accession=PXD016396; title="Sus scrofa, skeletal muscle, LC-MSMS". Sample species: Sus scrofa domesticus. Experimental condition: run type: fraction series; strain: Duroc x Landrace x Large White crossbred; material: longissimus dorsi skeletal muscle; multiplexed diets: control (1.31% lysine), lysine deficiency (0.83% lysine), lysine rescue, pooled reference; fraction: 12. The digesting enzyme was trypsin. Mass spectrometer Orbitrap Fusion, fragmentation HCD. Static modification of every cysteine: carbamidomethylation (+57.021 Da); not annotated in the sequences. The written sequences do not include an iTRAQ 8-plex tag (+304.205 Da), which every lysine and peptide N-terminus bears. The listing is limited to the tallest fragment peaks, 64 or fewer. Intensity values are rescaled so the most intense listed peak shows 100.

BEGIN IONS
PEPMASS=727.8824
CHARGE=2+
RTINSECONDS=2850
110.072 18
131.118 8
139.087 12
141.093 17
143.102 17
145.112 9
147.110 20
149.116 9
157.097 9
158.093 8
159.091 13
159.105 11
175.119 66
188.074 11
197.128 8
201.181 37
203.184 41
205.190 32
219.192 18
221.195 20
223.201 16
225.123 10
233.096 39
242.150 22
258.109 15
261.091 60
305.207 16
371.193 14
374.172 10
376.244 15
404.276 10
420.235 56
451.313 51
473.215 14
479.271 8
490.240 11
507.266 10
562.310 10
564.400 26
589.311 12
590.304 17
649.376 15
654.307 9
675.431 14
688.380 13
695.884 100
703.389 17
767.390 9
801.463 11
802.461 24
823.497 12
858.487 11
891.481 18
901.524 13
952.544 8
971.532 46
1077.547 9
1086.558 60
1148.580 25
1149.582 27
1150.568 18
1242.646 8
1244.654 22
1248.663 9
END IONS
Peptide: DSM[Oxidation]IVVWER (very high)
Mods: oxidation on M3
Molecular formula: C57[13C]7H103N16[15N]O19S
Monoisotopic mass: 1453.7542 Da
Precursor error: -2.7 ppm
Explained intensity: 35%
Bonds covered: 7 of 8
Order taken from the database: W7-E8
Annotated peaks: 175.119 y1 | 490.240 y3 | 589.311 y4 | 688.380 y5 | 801.463 y6 | 420.235 b1 | 507.266 b2 | 654.307 b3 | 767.390 b4 | 158.093 y1-NH3 | 473.215 y3-NH3 | 971.532 y8-CH4SO | 590.304 b3-CH4SO | 703.389 b4-CH4SO | 802.461 b5-CH4SO | 901.524 b6-CH4SO | 479.271 a2 | 695.884 precursor-CH4SO²⁺ | 159.091 imm W